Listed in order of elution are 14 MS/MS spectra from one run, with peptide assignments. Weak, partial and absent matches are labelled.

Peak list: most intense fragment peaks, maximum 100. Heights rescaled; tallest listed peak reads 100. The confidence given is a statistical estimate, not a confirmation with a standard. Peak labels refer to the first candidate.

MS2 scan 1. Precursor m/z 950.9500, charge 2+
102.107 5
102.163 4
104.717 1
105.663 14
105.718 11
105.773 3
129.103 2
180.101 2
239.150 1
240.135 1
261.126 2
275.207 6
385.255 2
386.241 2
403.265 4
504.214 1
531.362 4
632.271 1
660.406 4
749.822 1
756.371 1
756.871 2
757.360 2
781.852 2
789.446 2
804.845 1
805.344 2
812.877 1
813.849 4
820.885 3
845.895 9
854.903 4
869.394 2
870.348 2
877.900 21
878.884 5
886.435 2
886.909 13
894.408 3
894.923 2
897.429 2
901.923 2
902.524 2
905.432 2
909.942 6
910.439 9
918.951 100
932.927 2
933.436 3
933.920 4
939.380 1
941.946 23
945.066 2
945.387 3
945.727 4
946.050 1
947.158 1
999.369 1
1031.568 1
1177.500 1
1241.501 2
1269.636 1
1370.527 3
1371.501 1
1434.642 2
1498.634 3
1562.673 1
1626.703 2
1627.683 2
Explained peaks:
* 129.103 = y1-H2O
* 261.126 = b2
* 275.207 = y2
* 385.255 = y3-H2O
* 386.241 = y3-NH3
* 403.265 = y3
* 504.214 = b4
* 531.362 = y4
* 632.271 = b5
* 660.406 = y5
* 749.822 = b12++
* 756.371 = y12++
* 756.871 = y12++ M+1
* 789.446 = y6
* 804.845 = b13-H2O++
* 805.344 = b13-NH3++
* 813.849 = b13++
* 820.885 = y13++
* 869.394 = b14-NH3++
* 877.900 = b14++
* 894.408 = y14++
* 902.524 = y7
* 918.951 = p-CH4SO++
* 941.946 = p-H2O++
* 999.369 = b8
* 1031.568 = y8
* 1177.500 = b10-CH4SO
* 1241.501 = b10
* 1269.636 = y10
* 1370.527 = b11
* 1434.642 = b12-CH4SO
* 1498.634 = b12
* 1626.703 = b13
Proposed sequence: IM[Oxidation]ENQSEELEEKQKK + a sodium ion in place of a proton (+21.982 Da) (site open) (confidence 90%)

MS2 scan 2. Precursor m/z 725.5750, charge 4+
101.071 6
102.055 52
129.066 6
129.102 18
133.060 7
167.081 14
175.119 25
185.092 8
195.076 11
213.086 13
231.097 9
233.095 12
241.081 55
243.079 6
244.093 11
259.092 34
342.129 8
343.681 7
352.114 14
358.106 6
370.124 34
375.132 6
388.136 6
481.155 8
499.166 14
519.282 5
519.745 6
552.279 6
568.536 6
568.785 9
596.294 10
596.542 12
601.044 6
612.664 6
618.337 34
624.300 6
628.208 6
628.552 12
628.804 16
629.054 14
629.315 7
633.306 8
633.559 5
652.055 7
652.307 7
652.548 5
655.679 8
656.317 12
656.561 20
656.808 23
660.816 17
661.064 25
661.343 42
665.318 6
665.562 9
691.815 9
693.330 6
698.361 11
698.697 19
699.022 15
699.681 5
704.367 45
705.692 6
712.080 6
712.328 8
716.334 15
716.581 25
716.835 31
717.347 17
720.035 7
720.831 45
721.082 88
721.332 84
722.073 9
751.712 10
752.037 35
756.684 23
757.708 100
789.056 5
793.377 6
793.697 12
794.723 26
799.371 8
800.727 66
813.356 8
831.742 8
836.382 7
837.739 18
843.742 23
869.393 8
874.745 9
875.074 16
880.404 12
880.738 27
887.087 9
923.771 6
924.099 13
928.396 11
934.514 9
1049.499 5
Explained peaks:
* 101.071 = imm. Q
* 102.055 = a1
* 129.102 = y1-H2O
* 233.095 = a2
* 243.079 = b2-H2O
* 358.106 = b3-H2O
* 519.745 = y10++
* 552.279 = y6
* 691.815 = y13++
* 756.684 = y21+++
* 799.371 = y22+++
* 813.356 = y15++
* 880.404 = y24+++
* 880.738 = y24+++ M+1
* 928.396 = y17++
Proposed sequence: EMDQQGNLKTENETQDN[Deamidated]DQKGYGGAK (confidence 40%) / EMDQQGNLKTENETQDNDQ[Deamidated]KGYGGAK (confidence 15%)
Too few site-determining ions to place the modification firmly.

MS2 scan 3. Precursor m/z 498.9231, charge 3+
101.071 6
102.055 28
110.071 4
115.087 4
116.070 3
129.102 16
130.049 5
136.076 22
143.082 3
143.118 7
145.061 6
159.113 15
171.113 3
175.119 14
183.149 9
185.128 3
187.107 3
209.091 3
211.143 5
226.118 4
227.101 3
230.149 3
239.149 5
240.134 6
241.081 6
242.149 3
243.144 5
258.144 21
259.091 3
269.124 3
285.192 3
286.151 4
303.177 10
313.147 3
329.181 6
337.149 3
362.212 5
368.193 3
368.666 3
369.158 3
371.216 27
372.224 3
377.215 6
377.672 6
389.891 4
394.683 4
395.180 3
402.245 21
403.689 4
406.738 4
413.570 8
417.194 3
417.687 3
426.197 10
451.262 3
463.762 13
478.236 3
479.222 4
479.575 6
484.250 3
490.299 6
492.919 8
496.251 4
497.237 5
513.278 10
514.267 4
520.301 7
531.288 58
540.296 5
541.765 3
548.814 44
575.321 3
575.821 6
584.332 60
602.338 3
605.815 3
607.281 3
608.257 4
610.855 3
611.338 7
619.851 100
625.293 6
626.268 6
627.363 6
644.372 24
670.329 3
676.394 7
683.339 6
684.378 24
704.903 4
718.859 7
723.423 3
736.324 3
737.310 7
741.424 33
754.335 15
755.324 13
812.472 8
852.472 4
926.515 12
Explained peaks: no assignments
Proposed sequence: no peptide assigned

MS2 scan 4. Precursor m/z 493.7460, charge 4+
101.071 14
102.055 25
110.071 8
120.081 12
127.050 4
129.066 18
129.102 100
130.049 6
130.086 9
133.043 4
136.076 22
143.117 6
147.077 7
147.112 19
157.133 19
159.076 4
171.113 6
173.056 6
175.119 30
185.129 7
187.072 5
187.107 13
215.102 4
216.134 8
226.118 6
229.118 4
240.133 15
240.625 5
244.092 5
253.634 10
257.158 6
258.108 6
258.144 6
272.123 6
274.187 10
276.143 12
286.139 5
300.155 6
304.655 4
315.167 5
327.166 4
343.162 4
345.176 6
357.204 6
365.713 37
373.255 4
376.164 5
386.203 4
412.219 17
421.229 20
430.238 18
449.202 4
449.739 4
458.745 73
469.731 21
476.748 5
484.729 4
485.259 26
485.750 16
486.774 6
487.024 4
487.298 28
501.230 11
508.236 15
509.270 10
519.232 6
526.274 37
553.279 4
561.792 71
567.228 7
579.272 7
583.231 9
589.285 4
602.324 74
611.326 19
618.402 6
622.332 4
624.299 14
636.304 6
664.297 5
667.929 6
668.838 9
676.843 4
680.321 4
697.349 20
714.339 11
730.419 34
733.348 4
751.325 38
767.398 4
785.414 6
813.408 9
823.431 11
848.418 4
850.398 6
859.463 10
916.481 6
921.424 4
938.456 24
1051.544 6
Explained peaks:
* 101.071 = imm. Q
* 102.055 = imm. E
* 129.102 = y1-H2O
* 130.086 = y1-NH3
* 136.076 = imm. Y
* 147.112 = y1
* 216.134 = b2
* 244.092 = AGD internal
* 257.158 = y2-H2O
* 258.144 = y2-NH3
* 272.123 = GDV internal
* 286.139 = DVA internal
* 300.155 = ALN[Deamidated] internal
* 315.167 = N[Deamidated]AK internal
* 327.166 = b3-H2O
* 343.162 = AGDV internal
* 345.176 = b3
* 376.164 = b7++
* 412.219 = y7++
* 469.731 = y8++
* 508.236 = b4
* 509.270 = y4
* 526.274 = y9++
* 553.279 = y10-NH3++
* 561.792 = y10++
* 579.272 = b5
* 602.324 = y11-H2O++
* 611.326 = y11++
* 624.299 = y5
* 636.304 = b6
* 668.838 = y12++
* 697.349 = y13++
* 751.325 = b7
* 823.431 = y7
* 850.398 = b8
* 921.424 = b9
* 938.456 = y8
* 1051.544 = y9
Proposed sequence: SKEYAGDVALN[Deamidated]AKDYAQK (confidence 99%)

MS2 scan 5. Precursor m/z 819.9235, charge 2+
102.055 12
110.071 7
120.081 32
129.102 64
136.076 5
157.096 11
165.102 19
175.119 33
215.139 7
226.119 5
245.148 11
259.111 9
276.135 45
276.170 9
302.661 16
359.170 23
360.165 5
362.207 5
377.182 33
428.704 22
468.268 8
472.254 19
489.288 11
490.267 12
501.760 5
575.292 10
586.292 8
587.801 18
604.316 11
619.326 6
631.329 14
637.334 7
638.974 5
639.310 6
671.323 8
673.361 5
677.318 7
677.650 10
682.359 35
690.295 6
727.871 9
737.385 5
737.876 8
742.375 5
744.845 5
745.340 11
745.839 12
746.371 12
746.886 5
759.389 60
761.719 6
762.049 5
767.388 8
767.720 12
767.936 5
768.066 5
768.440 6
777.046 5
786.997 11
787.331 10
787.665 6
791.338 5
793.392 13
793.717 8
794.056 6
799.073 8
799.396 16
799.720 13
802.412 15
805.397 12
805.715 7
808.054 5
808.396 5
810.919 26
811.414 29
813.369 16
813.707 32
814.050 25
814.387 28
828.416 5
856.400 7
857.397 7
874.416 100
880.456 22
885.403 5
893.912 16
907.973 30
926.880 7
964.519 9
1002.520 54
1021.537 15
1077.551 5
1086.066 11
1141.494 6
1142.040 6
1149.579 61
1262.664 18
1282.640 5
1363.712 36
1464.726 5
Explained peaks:
* 110.071 = imm. H
* 120.081 = imm. F
* 136.076 = imm. Y
* 175.119 = y1
* 215.139 = TL internal
* 259.111 = b2-NH3
* 276.135 = b2
* 276.170 = FK internal
* 359.170 = b3-H2O
* 362.207 = TLF internal
* 377.182 = b3
* 468.268 = y4
* 472.254 = b4-H2O
* 490.267 = b4
* 501.760 = y8++
* 575.292 = y9++
* 586.292 = b9++
* 619.326 = b5-H2O
* 631.329 = y5
* 637.334 = b5
* 682.359 = y11++
* 737.385 = y12-H2O++
* 737.876 = y12-NH3++
* 759.389 = y6
* 810.919 = p-H2O++
* 811.414 = p-NH3++
* 857.397 = y7-NH3
* 874.416 = y7
* 880.456 = b7
* 1002.520 = y8
* 1149.579 = y9
* 1262.664 = y10
* 1363.712 = y11
* 1464.726 = b12
Proposed sequence: FQTLFKN[Deamidated]QYGHVR (confidence 99%)

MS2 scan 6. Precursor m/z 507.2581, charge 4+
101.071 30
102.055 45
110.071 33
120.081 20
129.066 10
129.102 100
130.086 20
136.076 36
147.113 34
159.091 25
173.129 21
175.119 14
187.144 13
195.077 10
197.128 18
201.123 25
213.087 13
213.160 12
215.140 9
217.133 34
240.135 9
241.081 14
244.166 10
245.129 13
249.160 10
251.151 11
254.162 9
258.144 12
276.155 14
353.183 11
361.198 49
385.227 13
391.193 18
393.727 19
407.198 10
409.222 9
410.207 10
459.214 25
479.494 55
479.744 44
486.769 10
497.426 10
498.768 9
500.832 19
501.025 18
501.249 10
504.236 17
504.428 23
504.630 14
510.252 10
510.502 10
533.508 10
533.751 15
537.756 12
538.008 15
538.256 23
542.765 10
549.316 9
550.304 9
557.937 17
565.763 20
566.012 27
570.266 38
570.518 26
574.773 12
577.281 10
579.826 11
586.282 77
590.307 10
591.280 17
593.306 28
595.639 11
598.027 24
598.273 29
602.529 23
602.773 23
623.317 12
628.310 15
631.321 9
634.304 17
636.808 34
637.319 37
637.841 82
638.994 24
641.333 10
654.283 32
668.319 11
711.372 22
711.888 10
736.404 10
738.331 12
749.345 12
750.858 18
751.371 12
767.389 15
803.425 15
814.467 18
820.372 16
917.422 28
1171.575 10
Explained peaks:
* 101.071 = a1
* 102.055 = imm. E
* 110.071 = imm. H
* 129.102 = y1-H2O
* 130.086 = y1-NH3
* 147.113 = y1
* 258.144 = y2-H2O
* 276.155 = y2
* 353.183 = b3-NH3
* 391.193 = y9+++
* 407.198 = y3
* 409.222 = b4-H2O
* 410.207 = b4-NH3
* 537.756 = y8++
* 577.281 = y9-H2O++
* 586.282 = y9++
* 623.317 = b6-H2O
* 636.808 = y10++
* 641.333 = b6
* 736.404 = b7-H2O
* 750.858 = y12++
* 1171.575 = y9
Proposed sequence: QLQGVN[Deamidated]LTPC[Carbamidomethyl]EKHIMEK (confidence 95%)

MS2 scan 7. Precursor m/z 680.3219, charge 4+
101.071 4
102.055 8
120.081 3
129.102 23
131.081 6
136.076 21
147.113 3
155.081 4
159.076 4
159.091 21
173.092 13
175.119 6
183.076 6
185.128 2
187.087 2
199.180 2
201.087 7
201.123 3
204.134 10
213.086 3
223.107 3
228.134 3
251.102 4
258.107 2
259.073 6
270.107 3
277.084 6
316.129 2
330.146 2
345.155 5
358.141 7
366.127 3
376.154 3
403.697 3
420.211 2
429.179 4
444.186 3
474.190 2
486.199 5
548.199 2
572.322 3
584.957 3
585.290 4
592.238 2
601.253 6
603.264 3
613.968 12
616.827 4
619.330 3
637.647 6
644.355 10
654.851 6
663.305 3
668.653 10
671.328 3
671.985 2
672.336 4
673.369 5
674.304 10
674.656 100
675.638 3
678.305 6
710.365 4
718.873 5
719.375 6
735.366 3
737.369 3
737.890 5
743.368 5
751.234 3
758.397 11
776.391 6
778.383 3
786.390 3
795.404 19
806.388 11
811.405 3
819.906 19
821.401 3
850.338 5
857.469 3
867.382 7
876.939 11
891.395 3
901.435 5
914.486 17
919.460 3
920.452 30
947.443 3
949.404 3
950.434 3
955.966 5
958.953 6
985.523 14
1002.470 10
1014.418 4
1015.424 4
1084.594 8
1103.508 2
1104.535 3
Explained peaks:
* 101.071 = imm. Q
* 102.055 = imm. E
* 131.081 = a2
* 136.076 = imm. Y
* 159.076 = b2
* 159.091 = imm. W
* 175.119 = y1
* 345.155 = b3
* 366.127 = SN[Deamidated]Y internal
* 444.186 = WEQ internal
* 619.330 = y10++
* 654.851 = y11++
* 668.653 = y17+++
* 710.365 = y12-NH3++
* 718.873 = y12++
* 719.375 = y12++ M+1
* 776.391 = y13++
* 819.906 = y14++
* 901.435 = y15++
* 950.434 = y16-NH3++
* 958.953 = y16++
* 1002.470 = y17++
Proposed sequence: SAWEQISN[Deamidated]YSDQATQGVKEKYER (confidence 98%)

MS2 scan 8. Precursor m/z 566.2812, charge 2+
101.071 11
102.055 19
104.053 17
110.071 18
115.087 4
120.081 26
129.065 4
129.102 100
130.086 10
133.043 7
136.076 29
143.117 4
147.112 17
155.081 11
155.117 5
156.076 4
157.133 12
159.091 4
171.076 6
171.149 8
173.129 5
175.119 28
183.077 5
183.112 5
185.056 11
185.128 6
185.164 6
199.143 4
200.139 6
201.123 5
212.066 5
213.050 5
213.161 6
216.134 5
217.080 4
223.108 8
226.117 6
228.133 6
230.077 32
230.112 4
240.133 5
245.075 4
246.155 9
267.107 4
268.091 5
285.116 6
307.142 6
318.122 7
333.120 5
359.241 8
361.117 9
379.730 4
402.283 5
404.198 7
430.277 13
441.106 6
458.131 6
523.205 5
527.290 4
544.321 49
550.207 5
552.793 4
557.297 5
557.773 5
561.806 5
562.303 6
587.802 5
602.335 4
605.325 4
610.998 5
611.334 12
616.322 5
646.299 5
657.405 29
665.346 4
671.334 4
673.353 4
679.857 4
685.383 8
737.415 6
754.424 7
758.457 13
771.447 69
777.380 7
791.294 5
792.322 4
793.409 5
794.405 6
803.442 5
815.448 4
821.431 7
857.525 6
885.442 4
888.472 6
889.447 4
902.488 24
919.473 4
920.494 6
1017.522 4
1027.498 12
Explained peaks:
* 104.053 = imm. M
* 175.119 = y1
* 212.066 = b2-H2O
* 213.050 = b2-NH3
* 230.077 = b2
* 246.155 = y2
* 333.120 = a3
* 359.241 = y3
* 361.117 = b3
* 430.277 = y4
* 458.131 = b4-NH3
* 527.290 = y5-NH3
* 544.321 = y5
* 557.773 = p-NH3++
* 657.405 = y6
* 754.424 = y7-NH3
* 771.447 = y7
* 902.488 = y8
* 1017.522 = y9
Proposed sequence: NN[Deamidated]MNINALAR (confidence 60%) / N[Deamidated]NMNINALAR (confidence 35%)
Too few site-determining ions to place the modification firmly.

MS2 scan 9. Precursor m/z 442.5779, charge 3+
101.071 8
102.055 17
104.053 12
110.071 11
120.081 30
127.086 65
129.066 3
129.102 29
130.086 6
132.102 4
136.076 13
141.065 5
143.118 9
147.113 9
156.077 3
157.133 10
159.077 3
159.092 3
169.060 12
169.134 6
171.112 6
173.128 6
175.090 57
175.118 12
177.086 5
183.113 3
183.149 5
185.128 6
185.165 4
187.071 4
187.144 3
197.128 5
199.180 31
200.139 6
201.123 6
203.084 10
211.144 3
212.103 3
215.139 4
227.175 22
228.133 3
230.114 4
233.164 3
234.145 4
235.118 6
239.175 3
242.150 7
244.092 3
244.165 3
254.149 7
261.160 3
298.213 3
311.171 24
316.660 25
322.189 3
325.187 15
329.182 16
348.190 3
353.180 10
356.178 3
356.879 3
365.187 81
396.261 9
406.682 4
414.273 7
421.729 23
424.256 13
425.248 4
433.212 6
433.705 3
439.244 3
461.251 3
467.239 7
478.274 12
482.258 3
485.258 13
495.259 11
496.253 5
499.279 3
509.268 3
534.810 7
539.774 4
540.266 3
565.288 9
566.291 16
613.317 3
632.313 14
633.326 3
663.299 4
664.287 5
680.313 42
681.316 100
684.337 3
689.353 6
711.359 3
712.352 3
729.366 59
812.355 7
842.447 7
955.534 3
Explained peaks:
* 102.055 = a1
* 110.071 = imm. H
* 120.081 = imm. F
* 129.102 = y1-H2O
* 130.086 = y1-NH3
* 147.113 = y1
* 159.077 = a2
* 169.060 = b2-H2O
* 187.071 = b2
* 230.114 = a3
* 234.145 = y2
* 242.150 = GAL internal
* 298.213 = ALL internal
* 316.660 = y5++
* 348.190 = y3
* 353.180 = b4-H2O
* 356.178 = y6-H2O++
* 356.879 = y9+++
* 365.187 = y6++
* 421.729 = y7++
* 478.274 = y8++
* 495.259 = y4
* 534.810 = y9++
* 632.313 = y5
* 711.359 = y6-H2O
* 729.366 = y6
* 842.447 = y7
* 955.534 = y8
Proposed sequence: EGALLLPHFNSK (confidence 99%)

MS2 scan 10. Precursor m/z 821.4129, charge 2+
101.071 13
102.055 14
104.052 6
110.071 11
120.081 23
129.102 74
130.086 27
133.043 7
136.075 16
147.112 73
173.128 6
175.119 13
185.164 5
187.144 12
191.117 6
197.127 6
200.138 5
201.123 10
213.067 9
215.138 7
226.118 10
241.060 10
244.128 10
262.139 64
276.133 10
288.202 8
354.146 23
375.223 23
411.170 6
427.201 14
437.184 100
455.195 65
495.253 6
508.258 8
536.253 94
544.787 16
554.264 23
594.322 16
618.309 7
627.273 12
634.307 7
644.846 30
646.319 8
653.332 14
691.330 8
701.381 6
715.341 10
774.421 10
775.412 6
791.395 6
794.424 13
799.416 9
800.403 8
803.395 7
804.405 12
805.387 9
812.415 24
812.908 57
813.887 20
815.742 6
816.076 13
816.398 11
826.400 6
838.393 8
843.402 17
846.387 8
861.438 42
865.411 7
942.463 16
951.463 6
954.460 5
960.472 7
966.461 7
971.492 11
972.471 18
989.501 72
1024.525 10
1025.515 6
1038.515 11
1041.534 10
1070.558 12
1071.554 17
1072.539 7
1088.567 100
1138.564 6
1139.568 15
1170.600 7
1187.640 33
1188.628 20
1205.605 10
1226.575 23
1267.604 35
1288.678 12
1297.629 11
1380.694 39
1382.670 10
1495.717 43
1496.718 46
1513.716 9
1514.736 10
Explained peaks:
* 101.071 = imm. Q
* 102.055 = imm. E
* 129.102 = y1-H2O
* 130.086 = y1-NH3
* 147.112 = y1
* 173.128 = TV-CO internal
* 187.144 = LT-CO internal
* 197.127 = LT-H2O internal
* 201.123 = TV internal
* 213.067 = a2
* 215.138 = LT internal
* 244.128 = y2-H2O
* 262.139 = y2
* 354.146 = b3
* 375.223 = y3
* 427.201 = a4
* 437.184 = b4-H2O
* 455.195 = b4
* 495.253 = y8++
* 536.253 = b5-H2O
* 544.787 = y9++
* 554.264 = b5
* 594.322 = y10++
* 618.309 = y5
* 634.307 = b11++
* 644.846 = y11++
* 653.332 = b6
* 701.381 = y12++
* 812.415 = p-H2O++
* 812.908 = p-NH3++
* 861.438 = y7
* 971.492 = y8-H2O
* 972.471 = y8-NH3
* 989.501 = y8
* 1024.525 = b9
* 1070.558 = y9-H2O
* 1088.567 = y9
* 1138.564 = b10
* 1170.600 = y10-NH3
* 1187.640 = y10
* 1267.604 = b11
* 1288.678 = y11
* 1380.694 = b12
* 1495.717 = b13
* 1496.718 = b13 M+1
Proposed sequence: C[Pyro-carbamidomethyl]PLTVVQSRNELDK (confidence 75%)

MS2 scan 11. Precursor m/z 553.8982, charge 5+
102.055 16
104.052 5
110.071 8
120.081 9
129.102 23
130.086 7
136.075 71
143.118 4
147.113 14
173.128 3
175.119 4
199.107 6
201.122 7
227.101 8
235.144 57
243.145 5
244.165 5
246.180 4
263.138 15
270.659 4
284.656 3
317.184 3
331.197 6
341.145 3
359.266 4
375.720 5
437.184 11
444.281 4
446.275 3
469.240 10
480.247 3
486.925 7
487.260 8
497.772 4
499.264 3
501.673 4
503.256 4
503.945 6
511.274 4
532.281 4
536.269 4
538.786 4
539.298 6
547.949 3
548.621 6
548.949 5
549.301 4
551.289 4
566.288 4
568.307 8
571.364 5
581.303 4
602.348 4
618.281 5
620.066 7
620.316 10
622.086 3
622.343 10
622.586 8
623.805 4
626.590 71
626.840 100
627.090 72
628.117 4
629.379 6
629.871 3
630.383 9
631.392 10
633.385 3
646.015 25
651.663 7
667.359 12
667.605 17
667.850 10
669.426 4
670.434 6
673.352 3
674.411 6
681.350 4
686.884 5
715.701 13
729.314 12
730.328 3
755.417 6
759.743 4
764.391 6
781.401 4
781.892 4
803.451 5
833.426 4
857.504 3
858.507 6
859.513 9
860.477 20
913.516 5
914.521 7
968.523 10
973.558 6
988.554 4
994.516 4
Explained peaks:
* 102.055 = imm. E
* 110.071 = imm. H
* 129.102 = y1-H2O
* 130.086 = y1-NH3
* 136.075 = imm. Y
* 147.113 = y1
* 235.144 = a2
* 246.180 = y2
* 263.138 = b2
* 341.145 = PEN internal
* 359.266 = y3
* 469.240 = PENK internal
* 503.945 = y14+++
* 568.307 = PENKV internal
* 620.316 = b11-NH3++
* 629.379 = y12++
* 646.015 = y18+++
* 674.411 = y6
* 686.884 = y13++
* 755.417 = y14++
* 759.743 = y21+++
* 803.451 = y7
* 860.477 = y8
* 968.523 = y18++
* 973.558 = y9
Proposed sequence: VYPENKVPSLEHN[Deamidated]GKVLGESLDLVK (confidence 95%)

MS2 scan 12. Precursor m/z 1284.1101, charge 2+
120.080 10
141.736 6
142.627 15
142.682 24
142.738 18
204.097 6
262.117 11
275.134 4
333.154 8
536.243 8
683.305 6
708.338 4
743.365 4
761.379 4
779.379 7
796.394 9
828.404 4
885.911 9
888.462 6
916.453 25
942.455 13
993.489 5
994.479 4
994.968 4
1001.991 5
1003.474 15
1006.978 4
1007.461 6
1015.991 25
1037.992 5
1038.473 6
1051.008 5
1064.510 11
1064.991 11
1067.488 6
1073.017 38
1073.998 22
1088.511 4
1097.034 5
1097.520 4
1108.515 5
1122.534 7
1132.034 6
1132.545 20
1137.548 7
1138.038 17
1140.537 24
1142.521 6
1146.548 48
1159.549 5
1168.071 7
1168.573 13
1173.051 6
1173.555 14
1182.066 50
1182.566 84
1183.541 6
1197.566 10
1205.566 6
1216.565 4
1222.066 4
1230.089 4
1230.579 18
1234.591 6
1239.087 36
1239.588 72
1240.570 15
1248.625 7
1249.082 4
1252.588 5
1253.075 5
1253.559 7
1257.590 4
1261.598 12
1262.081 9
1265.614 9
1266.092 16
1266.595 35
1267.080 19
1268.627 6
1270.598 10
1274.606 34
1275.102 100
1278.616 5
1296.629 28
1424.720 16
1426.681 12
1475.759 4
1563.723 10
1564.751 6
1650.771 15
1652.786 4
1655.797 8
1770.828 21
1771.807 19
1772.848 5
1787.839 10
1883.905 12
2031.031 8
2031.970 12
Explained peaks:
* 120.080 = imm. F
* 204.097 = y2
* 262.117 = FN internal
* 275.134 = y3
* 333.154 = NFA internal
* 536.243 = y5
* 683.305 = y6
* 761.379 = b8-H2O
* 779.379 = b8
* 796.394 = y7
* 828.404 = b16++
* 885.911 = b17++
* 888.462 = a9
* 916.453 = b9
* 942.455 = b18++
* 994.479 = y18++
* 1003.474 = b10
* 1006.978 = b19-H2O++
* 1007.461 = b19-NH3++
* 1015.991 = b19++
* 1037.992 = y19++
* 1064.510 = b20-NH3++
* 1073.017 = b20++
* 1088.511 = y20++
* 1122.534 = b11-H2O
* 1132.034 = y21++
* 1132.545 = y21++ M+1
* 1137.548 = b21-H2O++
* 1138.038 = b21-NH3++
* 1140.537 = b11
* 1146.548 = b21++
* 1173.051 = b22-H2O++
* 1173.555 = b22-NH3++
* 1182.066 = b22++
* 1182.566 = b22++ M+1
* 1197.566 = b12
* 1205.566 = y22++
* 1230.089 = b23-H2O++
* 1230.579 = b23-NH3++
* 1239.087 = b23++
* 1239.588 = b23++ M+1
* 1252.588 = y11-H2O
* 1253.559 = y11-NH3
* 1270.598 = y11
* 1274.606 = p-H2O++
* 1275.102 = p-NH3++
* 1278.616 = b13-H2O
* 1296.629 = b13
* 1424.720 = b14
* 1426.681 = y13
* 1563.723 = y14
* 1650.771 = y15
* 1655.797 = b16
* 1770.828 = b17
* 1787.839 = y16
* 1883.905 = b18
Proposed sequence: VGFSTSSLHSHGVKC[Carbamidomethyl]ADLFNFANA at M+1 (confidence 99%)

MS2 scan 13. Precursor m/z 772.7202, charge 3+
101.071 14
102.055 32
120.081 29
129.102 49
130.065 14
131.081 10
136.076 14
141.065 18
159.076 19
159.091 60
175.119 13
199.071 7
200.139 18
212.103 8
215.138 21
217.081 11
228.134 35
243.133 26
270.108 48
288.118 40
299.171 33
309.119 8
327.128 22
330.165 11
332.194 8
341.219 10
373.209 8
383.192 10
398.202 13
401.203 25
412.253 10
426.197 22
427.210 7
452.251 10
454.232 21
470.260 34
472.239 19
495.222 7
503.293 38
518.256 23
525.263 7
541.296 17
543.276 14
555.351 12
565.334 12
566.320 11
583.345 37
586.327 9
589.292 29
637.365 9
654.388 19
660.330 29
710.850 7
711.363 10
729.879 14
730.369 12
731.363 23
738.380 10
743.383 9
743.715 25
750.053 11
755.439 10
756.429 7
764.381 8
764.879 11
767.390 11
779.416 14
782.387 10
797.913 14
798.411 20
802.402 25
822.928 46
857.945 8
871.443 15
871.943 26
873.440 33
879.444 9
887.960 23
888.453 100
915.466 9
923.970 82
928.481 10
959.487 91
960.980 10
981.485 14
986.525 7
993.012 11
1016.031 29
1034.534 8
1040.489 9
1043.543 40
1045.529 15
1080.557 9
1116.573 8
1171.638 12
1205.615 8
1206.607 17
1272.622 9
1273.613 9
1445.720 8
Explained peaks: no assignments
Proposed sequence: no confident match

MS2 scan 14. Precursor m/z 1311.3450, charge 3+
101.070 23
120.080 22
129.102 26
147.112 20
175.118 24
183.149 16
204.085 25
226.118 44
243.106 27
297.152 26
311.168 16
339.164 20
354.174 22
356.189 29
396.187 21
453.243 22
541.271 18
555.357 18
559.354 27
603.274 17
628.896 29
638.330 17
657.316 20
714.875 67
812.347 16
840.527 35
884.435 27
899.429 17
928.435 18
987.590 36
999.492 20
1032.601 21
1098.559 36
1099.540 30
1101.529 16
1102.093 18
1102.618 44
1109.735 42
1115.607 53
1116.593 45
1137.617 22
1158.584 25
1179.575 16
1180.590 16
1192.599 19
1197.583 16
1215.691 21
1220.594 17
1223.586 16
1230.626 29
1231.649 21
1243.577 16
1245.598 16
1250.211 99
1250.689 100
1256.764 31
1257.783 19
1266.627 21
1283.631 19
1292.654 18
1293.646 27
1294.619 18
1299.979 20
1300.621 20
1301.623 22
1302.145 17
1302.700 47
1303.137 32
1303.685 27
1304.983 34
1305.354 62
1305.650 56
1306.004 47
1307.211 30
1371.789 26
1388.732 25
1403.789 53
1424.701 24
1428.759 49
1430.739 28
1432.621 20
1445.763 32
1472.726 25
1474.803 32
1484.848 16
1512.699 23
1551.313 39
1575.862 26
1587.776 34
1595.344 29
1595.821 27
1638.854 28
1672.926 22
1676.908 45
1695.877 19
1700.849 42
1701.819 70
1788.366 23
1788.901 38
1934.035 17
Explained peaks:
* 101.070 = imm. Q
* 120.080 = imm. F
* 129.102 = y1-H2O
* 147.112 = y1
* 297.152 = PQA internal
* 354.174 = PQAG internal
* 356.189 = QNI internal
* 541.271 = b10-H2O++
* 559.354 = y4
* 603.274 = PDIYN internal
* 840.527 = y7
* 987.590 = y8
* 999.492 = b18++
* 1099.540 = b10
* 1102.618 = y9
* 1115.607 = y21++
* 1179.575 = b11-NH3
* 1215.691 = y10
* 1220.594 = b23-NH3++
* 1294.619 = b12-NH3
* 1304.983 = p-H2O+++
* 1305.354 = p-NH3+++
* 1403.789 = y12
* 1424.701 = b13
* 1472.726 = b28++
* 1474.803 = y13
* 1575.862 = y14
* 1587.776 = b14
* 1676.908 = y15
* 1701.819 = b15
* 1934.035 = y18
Proposed sequence: LRQNIGQ[Deamidated]NSSPDIYNPQAGSITTATSLDFPALWLLK at M+1 (confidence 65%) / LRQNIGQNSSPDIYN[Deamidated]PQAGSITTATSLDFPALWLLK at M+1 (confidence 20%)

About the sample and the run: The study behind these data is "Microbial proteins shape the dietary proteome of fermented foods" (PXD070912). Cleaved with trypsin. Fragmentation: HCD; instrument: Orbitrap Exploris 480.